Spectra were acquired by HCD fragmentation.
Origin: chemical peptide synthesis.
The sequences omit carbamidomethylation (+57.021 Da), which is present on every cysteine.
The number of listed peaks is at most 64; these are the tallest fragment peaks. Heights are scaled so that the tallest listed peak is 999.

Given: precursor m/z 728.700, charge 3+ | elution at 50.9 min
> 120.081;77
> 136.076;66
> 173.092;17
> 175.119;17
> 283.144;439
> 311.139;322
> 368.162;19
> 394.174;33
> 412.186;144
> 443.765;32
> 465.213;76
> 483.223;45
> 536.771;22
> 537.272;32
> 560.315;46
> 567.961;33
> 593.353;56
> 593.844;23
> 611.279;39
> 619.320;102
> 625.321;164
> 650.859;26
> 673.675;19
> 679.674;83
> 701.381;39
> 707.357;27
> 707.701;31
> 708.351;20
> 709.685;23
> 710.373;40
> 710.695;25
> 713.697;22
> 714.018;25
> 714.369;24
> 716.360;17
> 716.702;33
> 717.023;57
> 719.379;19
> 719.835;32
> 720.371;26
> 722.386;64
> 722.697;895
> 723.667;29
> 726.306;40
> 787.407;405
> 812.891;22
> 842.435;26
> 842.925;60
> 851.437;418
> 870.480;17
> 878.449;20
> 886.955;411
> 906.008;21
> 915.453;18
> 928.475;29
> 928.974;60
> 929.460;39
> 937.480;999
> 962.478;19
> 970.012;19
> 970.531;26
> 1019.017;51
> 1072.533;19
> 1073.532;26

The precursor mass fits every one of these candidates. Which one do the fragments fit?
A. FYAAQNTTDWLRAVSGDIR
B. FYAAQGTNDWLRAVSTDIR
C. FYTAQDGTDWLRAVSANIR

Answer: C

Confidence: 0.99
Interpreted peaks: 120.081 is imm. F | 136.076 is imm. Y | 173.092 is internal-TA | 175.119 is y1 | 283.144 is a2 | 311.139 is b2 | 394.174 is b3-H2O | 412.186 is b3 | 443.765 is y8 2+ | 465.213 is b4-H2O | 483.223 is b4 | 560.315 is y5 | 611.279 is b5 | 625.321 is y17 3+ | 650.859 is y11 2+ | 679.674 is y18 3+ | 701.381 is y12 2+ | 722.697 is prec-H2O 3+ | 726.306 is b6 | 787.407 is y14 2+ | 812.891 is b14 2+ | 842.435 is y15-H2O 2+ | 842.925 is y15-NH3 2+ | 851.437 is y15 2+ | 878.449 is y16-NH3 2+ | 886.955 is y16 2+ | 928.475 is y17-H2O 2+ | 928.974 is y17-NH3 2+ | 937.480 is y17 2+ | 1019.017 is y18 2+